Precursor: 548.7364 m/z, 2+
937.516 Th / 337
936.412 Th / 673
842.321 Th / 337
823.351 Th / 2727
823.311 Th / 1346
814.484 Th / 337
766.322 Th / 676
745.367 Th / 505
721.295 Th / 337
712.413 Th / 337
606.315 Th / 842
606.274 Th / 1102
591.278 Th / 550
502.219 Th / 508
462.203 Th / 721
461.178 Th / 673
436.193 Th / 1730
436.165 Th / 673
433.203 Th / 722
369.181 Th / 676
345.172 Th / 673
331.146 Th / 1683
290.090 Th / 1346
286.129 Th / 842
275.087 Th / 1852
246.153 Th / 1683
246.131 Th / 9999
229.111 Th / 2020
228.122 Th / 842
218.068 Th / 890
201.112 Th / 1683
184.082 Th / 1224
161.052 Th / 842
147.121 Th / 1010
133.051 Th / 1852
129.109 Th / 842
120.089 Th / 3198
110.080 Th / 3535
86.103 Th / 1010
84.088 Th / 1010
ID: C(cam)IGC(cam)GLC(cam)EK
Probability correct: 0.98
Next best: n/a
PTMs: carbamidomethylation on C1, carbamidomethylation on C4 and carbamidomethylation on C7 | Chemical formula: C42H73N13O15S3 | Monoisotopic mass: 1095.4511 Da | Mass error: +6.5 ppm | Intensity explained: 32% | Backbone bonds with an ion: 4 of 8 | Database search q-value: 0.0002 | Neutral mass: 1095.458 Da | Order not shown by the fragments: C4-L6, C7-K9
Assignments: 246.131 (a2), 823.351 (y7), 436.193 (y3), 331.146 (b3), 766.322 (y6), 936.412 (y8)

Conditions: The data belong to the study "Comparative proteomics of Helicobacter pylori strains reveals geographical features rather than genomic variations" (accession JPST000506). Sample conditions: organism: Helicobacter pylori. The enzyme used for digestion was trypsin.